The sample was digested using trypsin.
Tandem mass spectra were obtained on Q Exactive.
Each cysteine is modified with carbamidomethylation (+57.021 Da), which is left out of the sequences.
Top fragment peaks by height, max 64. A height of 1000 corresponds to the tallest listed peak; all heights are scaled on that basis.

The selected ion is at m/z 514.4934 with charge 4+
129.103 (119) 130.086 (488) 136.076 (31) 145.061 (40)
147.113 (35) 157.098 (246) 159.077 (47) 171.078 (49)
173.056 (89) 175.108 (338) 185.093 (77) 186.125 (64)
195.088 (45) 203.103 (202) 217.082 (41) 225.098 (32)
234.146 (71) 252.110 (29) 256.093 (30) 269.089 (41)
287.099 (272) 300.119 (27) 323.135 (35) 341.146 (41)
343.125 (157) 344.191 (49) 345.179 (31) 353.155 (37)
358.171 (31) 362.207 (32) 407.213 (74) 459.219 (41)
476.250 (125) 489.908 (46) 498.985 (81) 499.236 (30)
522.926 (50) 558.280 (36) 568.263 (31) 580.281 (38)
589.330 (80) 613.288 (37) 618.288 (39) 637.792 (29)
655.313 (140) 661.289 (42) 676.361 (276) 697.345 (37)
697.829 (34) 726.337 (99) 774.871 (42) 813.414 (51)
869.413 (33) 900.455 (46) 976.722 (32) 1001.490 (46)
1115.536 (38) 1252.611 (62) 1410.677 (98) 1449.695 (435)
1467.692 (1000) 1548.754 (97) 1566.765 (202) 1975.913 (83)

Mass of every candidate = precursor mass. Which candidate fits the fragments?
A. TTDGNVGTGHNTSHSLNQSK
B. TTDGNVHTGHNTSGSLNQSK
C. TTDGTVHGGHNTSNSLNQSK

Candidate A: TTDGNVGTGHNTSHSLNQSK. Matched b and y ions stand at 22 for A, 13 for B and 9 for C.

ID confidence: very high
Assigned peaks:
129.103 → y1-H2O
130.086 → y1-NH3
145.061 → int(DG-CO)
147.113 → y1
157.098 → int(VG)
159.077 → int(GT)
173.056 → int(DG)
175.108 → a2
185.093 → b2-H2O
195.088 → int(GH)
203.103 → b2
217.082 → int(TD)
225.098 → int(SH)
234.146 → y2
252.110 → int(HN)
287.099 → int(DGN)
300.119 → b3-H2O
344.191 → y3-H2O
345.179 → y3-NH3
353.155 → int(HNT)
362.207 → y3
407.213 → y7^2+
459.219 → y4-NH3
476.250 → y4
489.908 → y14^3+
522.926 → y15^3+
558.280 → y10^2+
589.330 → y5
618.288 → y18^3+
655.313 → y12^2+
676.361 → y6
774.871 → y15-H2O^2+
813.414 → y7
869.413 → y17^2+
900.455 → y8
1001.490 → y9
1115.536 → y10
1252.611 → y11
1410.677 → y13
1449.695 → y14-H2O
1467.692 → y14
1548.754 → y15-H2O
1566.765 → y15